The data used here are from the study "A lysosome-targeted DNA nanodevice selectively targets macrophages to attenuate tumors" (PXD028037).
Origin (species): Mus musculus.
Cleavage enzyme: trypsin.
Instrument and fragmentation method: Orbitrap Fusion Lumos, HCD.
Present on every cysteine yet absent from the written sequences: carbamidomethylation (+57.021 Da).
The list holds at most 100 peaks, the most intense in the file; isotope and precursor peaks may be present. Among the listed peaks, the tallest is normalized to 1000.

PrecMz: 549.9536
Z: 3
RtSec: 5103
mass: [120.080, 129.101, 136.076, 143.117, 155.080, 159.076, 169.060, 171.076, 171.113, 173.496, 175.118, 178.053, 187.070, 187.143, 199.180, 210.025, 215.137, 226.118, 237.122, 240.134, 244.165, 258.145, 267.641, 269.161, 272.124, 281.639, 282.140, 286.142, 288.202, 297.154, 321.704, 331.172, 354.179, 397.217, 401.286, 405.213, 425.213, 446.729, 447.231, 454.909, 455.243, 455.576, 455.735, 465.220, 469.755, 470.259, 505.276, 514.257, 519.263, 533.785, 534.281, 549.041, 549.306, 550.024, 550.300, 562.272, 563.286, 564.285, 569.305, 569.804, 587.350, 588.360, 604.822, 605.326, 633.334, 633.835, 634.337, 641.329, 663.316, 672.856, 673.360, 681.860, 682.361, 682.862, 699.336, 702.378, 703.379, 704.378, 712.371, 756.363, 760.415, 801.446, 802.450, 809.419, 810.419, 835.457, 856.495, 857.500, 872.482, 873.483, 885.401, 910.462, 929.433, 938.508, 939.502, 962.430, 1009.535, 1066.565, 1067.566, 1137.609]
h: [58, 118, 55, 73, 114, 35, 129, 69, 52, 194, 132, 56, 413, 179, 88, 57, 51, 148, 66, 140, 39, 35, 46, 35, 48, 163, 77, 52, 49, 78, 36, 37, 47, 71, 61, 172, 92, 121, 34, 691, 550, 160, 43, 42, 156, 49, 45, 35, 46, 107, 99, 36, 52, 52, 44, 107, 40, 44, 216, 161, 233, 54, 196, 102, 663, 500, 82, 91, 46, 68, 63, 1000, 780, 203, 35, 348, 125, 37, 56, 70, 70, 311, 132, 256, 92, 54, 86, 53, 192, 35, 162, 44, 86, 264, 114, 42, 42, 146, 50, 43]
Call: EGVPGAAGAHVDGELLR
Est. probability: 99%
Close rivals: none in contention
Precursor mass error: +0.8 ppm
Matched intensity: 67%
Backbone bonds with an ion: 14 of 16
Protein match: GRIP1-associated protein 1 (Gripap1, Q8VD04)
Species: Mus musculus
Measured neutral mass: 1646.839 Da
Order not fixed by the main ion series: E1-G2, G13-E14
Annotation:
m/z 681.860: y14^2
m/z 682.361: y14^2 13C
m/z 454.909: y14^3
m/z 633.334: y13^2
m/z 455.243: y14^3 13C
m/z 633.835: y13^2 13C
m/z 187.070: b2
m/z 702.378: y6
m/z 801.446: y7
m/z 938.508: y8
m/z 587.350: y5
m/z 569.305: y11^2
m/z 682.862: y14^2 13C2
m/z 604.822: y12^2
m/z 569.804: y11^2 13C
m/z 455.576: y14^3 13C2
m/z 469.755: y8^2
m/z 226.118: int(PGA)
m/z 1066.565: y10
m/z 175.118: y1
m/z 802.450: y7 13C
m/z 169.060: b2-H2O
m/z 703.379: y6 13C
m/z 155.080: int(PG)
m/z 533.785: y10^2
m/z 605.326: y12^2 13C
m/z 425.213: int(PGAAGA)
m/z 634.337: y13^2 13C2
m/z 297.154: int(PGAA)
m/z 672.856: y14-H2O^2
m/z 673.360: y14-H2O^2 13C
m/z 401.286: y3
m/z 286.142: b3
m/z 1067.566: y10 13C
m/z 470.259: y8^2 13C
m/z 288.202: y2
m/z 272.124: int(VDG)
m/z 354.179: int(PGAAG)
m/z 505.276: y9^2
m/z 1137.609: y11
m/z 1009.535: y9
m/z 704.378: y6 13C2
m/z 159.076: a2
m/z 258.145: a3